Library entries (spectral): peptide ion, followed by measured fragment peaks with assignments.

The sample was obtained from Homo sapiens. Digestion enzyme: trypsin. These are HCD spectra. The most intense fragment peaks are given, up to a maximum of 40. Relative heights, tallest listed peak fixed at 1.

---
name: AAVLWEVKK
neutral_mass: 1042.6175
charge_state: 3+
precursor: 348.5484
msms:
  115.087: 1.00  # a2
  120.081: 0.38
  129.103: 0.98  # y1-H2O
  130.066: 0.11
  130.087: 0.25  # y1-NH3
  132.081: 0.09
  136.076: 0.09
  141.103: 0.23
  143.082: 0.50  # b2
  143.119: 0.63  # int(AV-CO)
  147.113: 0.31  # y1
  158.061: 0.07
  159.092: 0.36  # immonium W
  171.113: 0.27  # int(AV)
  185.166: 0.78  # int(VL-CO)
  187.087: 0.09
  197.129: 0.08
  213.161: 0.18  # int(VL)
  228.172: 0.25  # int(VK)
  242.151: 0.06  # b3
  257.198: 0.10  # y2-H2O
  269.162: 0.19
  272.177: 0.18  # int(LW-CO)
  275.209: 0.33  # y2
  300.172: 0.23  # int(LW)
  316.130: 0.28  # int(WE)
  326.206: 0.12
  328.131: 0.09
  336.691: 0.08  # y5-NH3²⁺
  345.203: 0.10  # y5²⁺
  374.278: 0.29  # y3
  399.741: 0.12
  401.747: 0.23  # y6²⁺
  415.199: 0.12  # int(WEV)
  429.215: 0.15  # int(LWE)
  441.216: 0.08
  485.311: 0.14  # y4-H2O
  503.321: 0.33  # y4
  689.401: 0.74  # y5
  802.485: 0.31  # y6
Probability: 99%

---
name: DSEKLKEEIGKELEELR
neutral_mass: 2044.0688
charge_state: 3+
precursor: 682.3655
msms:
  143.118: 0.18
  159.113: 0.59
  173.129: 0.39
  175.072: 0.31  # a2
  175.119: 0.51  # y1
  186.124: 0.48  # int(GK)
  187.108: 0.35
  203.066: 0.17  # b2
  225.043: 0.17
  226.119: 0.31
  239.096: 0.26
  240.134: 0.38
  288.203: 0.80  # y2
  314.098: 0.17  # b3-H2O
  355.069: 0.38
  359.028: 0.85
  417.247: 0.19  # y3
  429.089: 0.38
  522.307: 0.16
  537.287: 0.15
  545.801: 0.16
  546.290: 0.56  # y4
  555.279: 0.20  # b5-H2O
  573.284: 0.19  # b5
  644.356: 0.18
  651.345: 0.17
  659.373: 0.75  # y5
  676.361: 0.19  # prec-H2O³⁺
  689.382: 0.18
  728.395: 0.20  # y12-NH3²⁺
  736.901: 0.32  # y12²⁺
  788.416: 1.00  # y6
  793.444: 0.30  # y13²⁺
  857.995: 0.17
  865.481: 0.40
  916.512: 0.21  # y7
  959.476: 0.16  # b8
  973.531: 0.84  # y8
  993.538: 0.18
  1090.593: 0.27
Probability: 99%

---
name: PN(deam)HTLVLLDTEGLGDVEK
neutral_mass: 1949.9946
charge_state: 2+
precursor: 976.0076
msms:
  110.072: 0.43  # immonium H
  110.160: 0.23
  129.103: 0.26  # y1-H2O
  136.076: 0.24
  147.113: 0.38  # y1
  154.652: 0.22
  166.681: 0.29
  213.087: 0.24  # b2
  258.145: 0.41  # y2-H2O
  276.156: 0.41  # y2
  281.088: 0.51
  326.174: 0.26
  332.135: 0.29  # b3-H2O
  350.147: 0.77  # b3
  375.224: 0.40  # y3
  378.253: 0.22
  451.195: 0.39  # b4
  518.259: 0.22
  536.281: 0.24  # a5
  546.270: 0.43  # b5-H2O
  547.273: 1.00  # y5
  564.281: 0.57  # b5
  660.353: 0.27  # y6
  663.349: 0.55  # b6
  717.380: 0.75  # y7
  776.428: 0.50  # b7
  813.393: 0.22
  846.427: 0.25  # y8
  947.474: 0.60  # y9
  967.498: 0.23  # prec-NH3²⁺
  1044.486: 0.27  # y10-H2O
  1062.495: 0.50  # y10
  1158.103: 0.22
  1175.581: 0.43  # y11
  1288.665: 0.98  # y12
  1342.705: 0.24
  1387.717: 0.23  # y13
  1411.678: 0.23
  1500.818: 0.30  # y14
  1601.870: 0.25  # y15
Probability: 99%